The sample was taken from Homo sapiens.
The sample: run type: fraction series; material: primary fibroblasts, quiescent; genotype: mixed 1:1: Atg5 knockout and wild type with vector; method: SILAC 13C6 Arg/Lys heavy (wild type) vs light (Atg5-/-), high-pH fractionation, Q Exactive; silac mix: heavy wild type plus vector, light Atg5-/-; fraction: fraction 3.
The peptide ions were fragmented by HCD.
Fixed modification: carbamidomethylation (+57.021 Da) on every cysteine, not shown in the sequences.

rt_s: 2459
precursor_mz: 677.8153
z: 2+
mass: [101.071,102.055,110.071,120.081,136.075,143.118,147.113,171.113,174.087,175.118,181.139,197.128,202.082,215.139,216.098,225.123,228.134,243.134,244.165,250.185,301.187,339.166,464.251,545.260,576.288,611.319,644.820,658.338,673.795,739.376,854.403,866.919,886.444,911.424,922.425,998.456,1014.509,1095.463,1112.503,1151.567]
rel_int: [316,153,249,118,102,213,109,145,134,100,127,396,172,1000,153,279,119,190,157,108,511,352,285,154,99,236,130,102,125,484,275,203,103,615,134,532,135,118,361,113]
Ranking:
1) ELNSGDGAFYGPK (confidence 99%)
Modifications: none | Elemental formula: C60H87N15O21 | Precursor mass error: -3.0 ppm | Backbone bonds with an ion: 10 of 12 | Precursor neutral mass: 1353.616 Da
Fragment ions: 147.113 (y1), 244.165 (y2), 301.187 (y3), 464.251 (y4), 611.319 (y5), 739.376 (y7), 854.403 (y8), 911.424 (y9), 998.456 (y10), 1112.503 (y11), 243.134 (b2), 1095.463 (y11-NH3), 225.123 (b2-H2O), 339.166 (b3-H2O), 102.055 (a1), 215.139 (a2), 174.087 (internal NS-CO), 202.082 (internal NS), 228.134 (internal LN), 120.081 (immonium F), 136.075 (immonium Y)